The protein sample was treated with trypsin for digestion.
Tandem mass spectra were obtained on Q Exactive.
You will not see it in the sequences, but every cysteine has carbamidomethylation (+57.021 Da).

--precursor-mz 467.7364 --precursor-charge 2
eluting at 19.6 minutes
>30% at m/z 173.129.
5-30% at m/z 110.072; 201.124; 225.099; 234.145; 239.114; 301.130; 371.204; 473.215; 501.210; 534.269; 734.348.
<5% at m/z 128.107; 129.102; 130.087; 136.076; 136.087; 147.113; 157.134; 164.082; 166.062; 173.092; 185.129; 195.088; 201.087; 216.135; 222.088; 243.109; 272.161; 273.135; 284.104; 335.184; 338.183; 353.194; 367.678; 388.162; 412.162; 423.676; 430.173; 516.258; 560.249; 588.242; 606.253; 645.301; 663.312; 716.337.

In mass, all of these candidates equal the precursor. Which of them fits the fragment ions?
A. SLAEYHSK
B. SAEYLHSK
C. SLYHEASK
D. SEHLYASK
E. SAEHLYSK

SLAEYHSK, choice A. A count of matched b and y ions gives 9 for A, 3 for B, 5 for C, 2 for D and 2 for E.

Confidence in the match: 0.99
Labelled peaks: a(2) (173.129), H immonium (110.072), y(6) (734.348), b(2) (201.124), y(3) (371.204), internal YH (301.130), y(4) (534.269), internal HS (225.099), internal AEYH (501.210), y(2) (234.145), y(3)-H2O (353.194), y(5) (663.312), y(6)-H2O (716.337), internal YH-CO (273.135), internal EYH (430.173), internal AE (201.087), Y immonium (136.076), internal AE-CO (173.092), internal YHS (388.162), y(5)-H2O (645.301), y(1)-H2O (129.102), y(4)-H2O (516.258), internal LA-CO (157.134), internal EYH-H2O (412.162), y(1)-NH3 (130.087), b(3) (272.161), y(2)-H2O (216.135), y(1) (147.113), internal LA (185.129), y(6) 2+ (367.678)